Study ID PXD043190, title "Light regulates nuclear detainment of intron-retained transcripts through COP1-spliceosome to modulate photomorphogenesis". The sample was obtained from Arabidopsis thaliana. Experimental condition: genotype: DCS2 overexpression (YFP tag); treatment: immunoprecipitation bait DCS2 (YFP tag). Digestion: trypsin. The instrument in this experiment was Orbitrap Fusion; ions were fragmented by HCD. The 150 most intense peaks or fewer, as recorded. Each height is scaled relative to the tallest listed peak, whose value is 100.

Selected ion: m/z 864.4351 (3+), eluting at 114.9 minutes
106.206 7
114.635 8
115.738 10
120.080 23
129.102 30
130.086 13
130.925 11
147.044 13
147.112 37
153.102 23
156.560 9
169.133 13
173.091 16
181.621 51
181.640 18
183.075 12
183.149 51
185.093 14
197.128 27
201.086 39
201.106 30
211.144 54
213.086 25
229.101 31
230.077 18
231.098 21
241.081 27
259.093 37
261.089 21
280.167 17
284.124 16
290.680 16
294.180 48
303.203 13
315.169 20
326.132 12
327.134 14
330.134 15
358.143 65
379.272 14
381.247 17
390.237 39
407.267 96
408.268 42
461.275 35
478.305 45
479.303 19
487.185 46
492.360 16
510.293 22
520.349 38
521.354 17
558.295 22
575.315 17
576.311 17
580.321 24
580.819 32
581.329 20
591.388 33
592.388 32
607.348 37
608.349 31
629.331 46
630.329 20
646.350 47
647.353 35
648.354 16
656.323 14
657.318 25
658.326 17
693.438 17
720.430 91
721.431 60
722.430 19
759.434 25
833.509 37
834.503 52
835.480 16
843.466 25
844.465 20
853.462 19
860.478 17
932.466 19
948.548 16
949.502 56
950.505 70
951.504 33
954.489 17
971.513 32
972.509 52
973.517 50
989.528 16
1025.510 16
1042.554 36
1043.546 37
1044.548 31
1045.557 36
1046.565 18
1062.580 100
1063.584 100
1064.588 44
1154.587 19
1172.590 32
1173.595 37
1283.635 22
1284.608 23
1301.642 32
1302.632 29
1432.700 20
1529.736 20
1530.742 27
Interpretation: unidentified
Precursor neutral mass: 2590.283 Da